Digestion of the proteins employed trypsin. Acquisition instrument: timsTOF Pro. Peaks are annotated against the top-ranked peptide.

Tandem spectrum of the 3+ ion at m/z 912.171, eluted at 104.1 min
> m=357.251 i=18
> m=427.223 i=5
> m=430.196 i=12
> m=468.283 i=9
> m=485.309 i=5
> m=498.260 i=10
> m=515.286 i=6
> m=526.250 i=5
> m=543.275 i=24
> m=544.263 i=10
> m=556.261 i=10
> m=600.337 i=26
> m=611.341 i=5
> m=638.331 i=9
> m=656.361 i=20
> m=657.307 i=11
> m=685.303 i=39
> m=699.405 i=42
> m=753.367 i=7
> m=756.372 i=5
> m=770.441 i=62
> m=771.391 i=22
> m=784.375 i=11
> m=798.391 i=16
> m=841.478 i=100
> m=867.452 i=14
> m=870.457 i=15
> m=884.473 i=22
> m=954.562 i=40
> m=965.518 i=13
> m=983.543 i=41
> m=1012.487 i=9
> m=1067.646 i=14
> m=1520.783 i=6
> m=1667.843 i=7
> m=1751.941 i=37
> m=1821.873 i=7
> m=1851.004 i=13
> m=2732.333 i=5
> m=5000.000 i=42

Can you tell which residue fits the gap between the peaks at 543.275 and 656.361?
It works out to 113.086, which fits leucine or isoleucine (L/I) (residue mass 113.084).

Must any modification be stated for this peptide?
No modification to report.

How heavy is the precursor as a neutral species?
2733.491 Da. Working: subtract the proton mass 1.00728 from the m/z, then multiply by 3.

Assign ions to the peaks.
357.251 [y3]; 485.309 [y4]; 600.337 [y5]; 699.405 [y6]; 770.441 [y7]; 841.478 [y8]; 954.562 [y9]; 1067.646 [y10]; 1751.941 [y16]; 1851.004 [y17]; 430.196 [b4]; 543.275 [b5]; 656.361 [b6]; 771.391 [b7]; 884.473 [b8]; 983.543 [b9]; 1667.843 [b15]; 468.283 [y4-17]; 526.250 [b5-17]; 867.452 [b8-17]; 1520.783 [b14-18]; 515.286 [a5]; 556.261 [int(PDLTE)]; 685.303 [int(PDLTEE)]

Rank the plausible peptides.
NLSDLIDLVPDLTEELLAAVDQPLK, confident, 99%

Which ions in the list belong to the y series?
y3, y4, y5, y6, y7, y8, y9, y10, y16 and y17.

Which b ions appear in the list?
b4, b5, b6, b7, b8, b9 and b15.

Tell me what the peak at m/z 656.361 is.
m/z: 656.361 | Ion: b6 | Description: the first 6 residues (NLSDLI), charge 1+

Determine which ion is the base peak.
The peak at m/z 841.478 comes from y8, that is, the last 8 residues (AAVDQPLK), charge 1+.